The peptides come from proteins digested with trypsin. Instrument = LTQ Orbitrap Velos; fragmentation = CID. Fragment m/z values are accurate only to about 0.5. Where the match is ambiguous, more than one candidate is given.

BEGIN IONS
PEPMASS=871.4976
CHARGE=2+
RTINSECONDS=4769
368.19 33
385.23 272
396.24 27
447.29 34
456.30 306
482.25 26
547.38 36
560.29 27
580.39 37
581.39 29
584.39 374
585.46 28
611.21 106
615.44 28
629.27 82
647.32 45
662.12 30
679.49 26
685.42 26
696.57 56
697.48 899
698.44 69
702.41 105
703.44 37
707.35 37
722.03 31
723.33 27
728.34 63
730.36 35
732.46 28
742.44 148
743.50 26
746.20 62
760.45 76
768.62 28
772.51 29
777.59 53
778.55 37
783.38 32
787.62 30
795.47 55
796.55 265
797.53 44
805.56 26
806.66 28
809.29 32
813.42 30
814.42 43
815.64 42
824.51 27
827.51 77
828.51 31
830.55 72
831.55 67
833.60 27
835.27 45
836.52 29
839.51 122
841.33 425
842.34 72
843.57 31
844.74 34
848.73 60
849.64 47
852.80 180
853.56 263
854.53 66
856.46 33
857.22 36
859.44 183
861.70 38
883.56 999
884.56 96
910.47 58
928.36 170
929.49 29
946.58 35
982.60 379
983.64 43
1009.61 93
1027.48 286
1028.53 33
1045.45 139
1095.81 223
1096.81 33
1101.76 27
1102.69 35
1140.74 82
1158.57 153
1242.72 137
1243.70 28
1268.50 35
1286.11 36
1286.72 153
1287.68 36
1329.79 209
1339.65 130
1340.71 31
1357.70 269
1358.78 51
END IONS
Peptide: EGLLSM[+15.9949]LVSVLQAPIR, probability 0.99
Mods: oxidation on M6
Formula: C77H136N20O23S
Calculated mass: 1740.9808 Da
Precursor error: -0.1 ppm
Intensity explained: 63%
Bonds covered: 10 of 15
Interpreted peaks:
y8	883.56
y6	697.48
y9	982.60
y5	584.39
y4	456.30
b10-H2O	1027.48
y3	385.23
b13	1357.70
y7	796.55
y10	1095.81
y12	1329.79
b8	859.44
b12	1286.72
b11	1158.57
b7-H2O	742.44
b10	1045.45
y11	1242.72
b13-H2O	1339.65
y8 isotope	884.56
b6-H2O	629.27
b7	760.45
y6 isotope	698.44
b13 isotope	1358.78
b6	647.32
y7 isotope	797.53
y9 isotope	983.64
b12 isotope	1287.68
b9	946.58
y10 isotope	1096.81
b10-H2O isotope	1028.53
y3-NH3	368.19
y5 isotope	585.46
y11 isotope	1243.70
a7	732.46
b5-H2O	482.25
b7-H2O isotope	743.50